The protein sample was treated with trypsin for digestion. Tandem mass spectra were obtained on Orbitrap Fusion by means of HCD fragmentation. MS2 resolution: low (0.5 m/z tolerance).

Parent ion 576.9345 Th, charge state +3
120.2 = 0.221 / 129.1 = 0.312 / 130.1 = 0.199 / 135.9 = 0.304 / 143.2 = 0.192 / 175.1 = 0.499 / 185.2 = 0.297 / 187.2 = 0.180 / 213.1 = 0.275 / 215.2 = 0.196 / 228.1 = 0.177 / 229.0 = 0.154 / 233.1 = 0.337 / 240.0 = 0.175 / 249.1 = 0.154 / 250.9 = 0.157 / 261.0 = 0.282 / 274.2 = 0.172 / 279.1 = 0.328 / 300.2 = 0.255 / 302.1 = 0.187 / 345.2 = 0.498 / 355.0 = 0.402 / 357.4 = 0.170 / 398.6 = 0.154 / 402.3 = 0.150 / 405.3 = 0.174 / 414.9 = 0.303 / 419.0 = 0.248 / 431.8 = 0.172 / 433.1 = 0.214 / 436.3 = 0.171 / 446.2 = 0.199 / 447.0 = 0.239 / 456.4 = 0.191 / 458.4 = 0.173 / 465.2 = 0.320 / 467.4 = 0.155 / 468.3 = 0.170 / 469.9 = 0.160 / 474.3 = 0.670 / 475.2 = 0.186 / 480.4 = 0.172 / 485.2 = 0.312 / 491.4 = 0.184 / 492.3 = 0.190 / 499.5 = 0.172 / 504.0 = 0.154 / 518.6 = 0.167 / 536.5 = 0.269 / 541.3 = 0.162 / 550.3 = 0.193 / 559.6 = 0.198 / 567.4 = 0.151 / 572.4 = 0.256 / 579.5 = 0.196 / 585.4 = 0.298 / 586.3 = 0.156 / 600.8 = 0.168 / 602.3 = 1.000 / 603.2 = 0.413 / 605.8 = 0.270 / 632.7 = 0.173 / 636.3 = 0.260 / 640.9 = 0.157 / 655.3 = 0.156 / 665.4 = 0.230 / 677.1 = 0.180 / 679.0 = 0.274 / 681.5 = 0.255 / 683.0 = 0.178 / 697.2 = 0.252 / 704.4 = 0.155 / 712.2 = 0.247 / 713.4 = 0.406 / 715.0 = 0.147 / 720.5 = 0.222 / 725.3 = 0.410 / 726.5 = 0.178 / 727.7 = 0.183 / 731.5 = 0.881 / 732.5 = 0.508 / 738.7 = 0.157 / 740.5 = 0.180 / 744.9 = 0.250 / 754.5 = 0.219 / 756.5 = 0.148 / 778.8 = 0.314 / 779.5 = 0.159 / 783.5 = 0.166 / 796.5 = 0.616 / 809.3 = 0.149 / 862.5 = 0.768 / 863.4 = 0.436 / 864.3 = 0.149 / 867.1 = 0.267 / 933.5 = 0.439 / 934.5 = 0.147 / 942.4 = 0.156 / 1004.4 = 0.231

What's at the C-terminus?
R, that is, arginine.

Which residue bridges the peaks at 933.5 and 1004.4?
The peaks are 70.9 apart, matching alanine (A) with residue mass 71.0.

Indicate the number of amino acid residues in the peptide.
Residue count: 15.

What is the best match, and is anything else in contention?
YDADLFAAMEQEAVR (confidence 99%)

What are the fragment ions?
y1 175.1, y2 274.2, y3 345.2, y4 474.3, y5 602.3, y6 731.5, y7 862.5, y7(2+) 431.8, y8 933.5, y8(2+) 467.4, y9 1004.4, y14(2+) 783.5, b2 279.1, b4 465.2, b6 725.3, b7 796.5, imm F 120.2, y4 M+1 475.2, y5 M+1 603.2, y6 M+1 732.5, y7 M+1 863.4, y8 M+1 934.5

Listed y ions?
y1, y2, y3, y4, y5, y6, y7, y8, y9 and y14.

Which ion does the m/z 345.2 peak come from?
That's y3 at m/z 345.2, in other words the last 3 residues (AVR), charge 1+.